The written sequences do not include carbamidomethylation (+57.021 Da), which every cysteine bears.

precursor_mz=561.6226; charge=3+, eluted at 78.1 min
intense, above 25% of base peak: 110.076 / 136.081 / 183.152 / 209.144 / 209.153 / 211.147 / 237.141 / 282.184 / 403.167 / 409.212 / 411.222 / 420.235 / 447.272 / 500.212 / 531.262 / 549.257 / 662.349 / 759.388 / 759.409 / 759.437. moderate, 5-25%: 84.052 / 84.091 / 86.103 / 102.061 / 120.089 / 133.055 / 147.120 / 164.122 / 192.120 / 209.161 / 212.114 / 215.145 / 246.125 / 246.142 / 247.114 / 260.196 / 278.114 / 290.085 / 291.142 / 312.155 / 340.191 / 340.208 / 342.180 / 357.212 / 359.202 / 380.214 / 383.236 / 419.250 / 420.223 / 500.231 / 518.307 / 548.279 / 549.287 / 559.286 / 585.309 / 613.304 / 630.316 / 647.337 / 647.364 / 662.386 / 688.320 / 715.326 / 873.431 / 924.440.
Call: HVPIAEYNPLECIK
Certainty: near certain, 99%
Next best: none
PTMs: only the fixed ones
Elemental formula: C76H119N19O22S
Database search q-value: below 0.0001
Organism: Helicobacter pylori
Neutral mass: 1681.846 Da
Residues whose order the peaks leave open: H1-V2, P3-I4, I13-K14
Peak assignments:
ion	m/z
a1	110.076
a2	209.144
b2	237.141
y2	260.196
internal PIA	282.184
internal PLE	340.191
y6++	380.214
internal LEC	403.167
internal PIAE	411.222
y3	420.223
b4	447.272
internal PLEC	500.212
b5	518.307
y4-H2O	531.262
y4	549.257
b10-NH3++	559.286
internal PLECI	613.304
b6	647.364
y5	662.349
internal PIAEYN	688.320
y6	759.409
y7	873.431
b8	924.440

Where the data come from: The study profiles the whole proteomes of 7 Helicobacter pylori strains by LC-MS/MS. It searches the data against a non-redundant tryptic peptide database built from 52 sequenced H. pylori genomes, so that strains without a sequenced genome can also be analysed. Strains are clustered by proteome profile and compared with genome-based clustering, and phosphorylation sites are identified. Conditions of this sample: organism: Helicobacter pylori. The enzyme used for digestion was trypsin.